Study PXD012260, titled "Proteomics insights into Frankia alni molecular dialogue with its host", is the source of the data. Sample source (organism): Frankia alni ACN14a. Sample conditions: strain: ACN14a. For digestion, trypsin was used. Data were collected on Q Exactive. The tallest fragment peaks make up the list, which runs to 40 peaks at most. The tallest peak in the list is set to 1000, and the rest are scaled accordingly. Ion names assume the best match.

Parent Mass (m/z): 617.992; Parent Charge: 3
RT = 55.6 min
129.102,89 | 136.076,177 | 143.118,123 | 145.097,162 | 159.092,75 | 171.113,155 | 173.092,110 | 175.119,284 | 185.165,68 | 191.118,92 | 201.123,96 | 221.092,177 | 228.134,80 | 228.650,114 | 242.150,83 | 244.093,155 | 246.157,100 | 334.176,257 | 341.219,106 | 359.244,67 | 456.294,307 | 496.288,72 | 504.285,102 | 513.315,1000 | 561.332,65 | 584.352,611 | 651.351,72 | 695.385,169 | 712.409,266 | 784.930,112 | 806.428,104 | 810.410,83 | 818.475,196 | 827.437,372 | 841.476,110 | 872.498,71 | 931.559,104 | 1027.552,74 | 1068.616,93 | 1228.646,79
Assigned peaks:
* 175.119 = y1
* 246.157 = y2
* 359.244 = y3
* 456.294 = y4
* 228.650 = y4^2+
* 513.315 = y5
* 584.352 = y6
* 712.409 = y7
* 827.437 = y8
* 1027.552 = y10
* 221.092 = b2
* 334.176 = b3
* 504.285 = b5
* 651.351 = b6
* 496.288 = y5-NH3
* 695.385 = y7-NH3
* 810.410 = y8-NH3
* 143.118 = int. GL-CO
* 171.113 = int. GL
* 201.123 = int. SL
* 244.093 = int. DQ
* 341.219 = int. GLVA
* 136.076 = Imm-Y
Best hit: YGLVAFSSSLDQAGPLAR
Assignment confidence: 99%
Chemical formula: C83H130N22O26 | Matched intensity: 74% | Backbone bonds with an ion: 13 of 17 | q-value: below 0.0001 | Species: Frankia alni | Neutral mass: 1850.954 Da
Probable second peptide in the scan: TALNLLC(cam)HLSGIATLTR/3 at m/z 618.68, with b2 173.092, y5 561.332, y8 818.475, y9 931.559, y10 1068.616, y11 1228.646